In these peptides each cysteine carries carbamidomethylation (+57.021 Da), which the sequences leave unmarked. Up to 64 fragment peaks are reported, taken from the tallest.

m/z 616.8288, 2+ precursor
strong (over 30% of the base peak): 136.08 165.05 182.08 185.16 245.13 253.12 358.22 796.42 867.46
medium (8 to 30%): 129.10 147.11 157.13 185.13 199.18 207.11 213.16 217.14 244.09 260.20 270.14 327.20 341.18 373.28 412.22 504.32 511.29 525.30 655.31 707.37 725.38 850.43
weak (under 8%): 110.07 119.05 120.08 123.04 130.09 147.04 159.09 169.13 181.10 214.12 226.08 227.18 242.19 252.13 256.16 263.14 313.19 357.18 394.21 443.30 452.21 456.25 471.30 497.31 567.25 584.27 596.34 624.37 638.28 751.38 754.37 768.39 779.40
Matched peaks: 136.08 is imm(Y) | 182.08 is y1 | 185.16 is a2 | 213.16 is b2 | 214.12 is internal-AAA | 252.13 is internal-PTA-H2O | 253.12 is y2 | 256.16 is internal-AAL | 270.14 is internal-PTA | 327.20 is b3 | 341.18 is internal-PTAA | 357.18 is internal-INE | 412.22 is internal-PTAAA | 456.25 is b4 | 525.30 is internal-PTAAAL | 707.37 is b7-H2O | 725.38 is b7 | 779.40 is b8-NH3 | 796.42 is b8 | 850.43 is b9-NH3 | 867.46 is b9
ID: VINEPTAAALAY
Confidence: 99%
Also possible: n/a
Modified residues: none
Monoisotopic mass: 1231.6449 Da
Error: -1.5 ppm
Source protein: Stress-70 protein, mitochondrial (Hspa9, P38647)
Protein's organism: Mus musculus
Precursor neutral mass: 1231.643 Da
Termini: one end was not made by the enzyme
Residues whose order the peaks leave open: V1-I2, P5-A7

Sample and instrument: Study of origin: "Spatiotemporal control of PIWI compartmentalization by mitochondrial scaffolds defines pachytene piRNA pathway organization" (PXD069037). Sample origin: Mus musculus. Recorded for this sample: material: testis; genotype: wild type; time: adult; extract: immunoprecipitate. The peptides result from digestion with trypsin. Acquisition instrument: Q Exactive. The software merged each recognised isotope cluster into one peak at charge 1.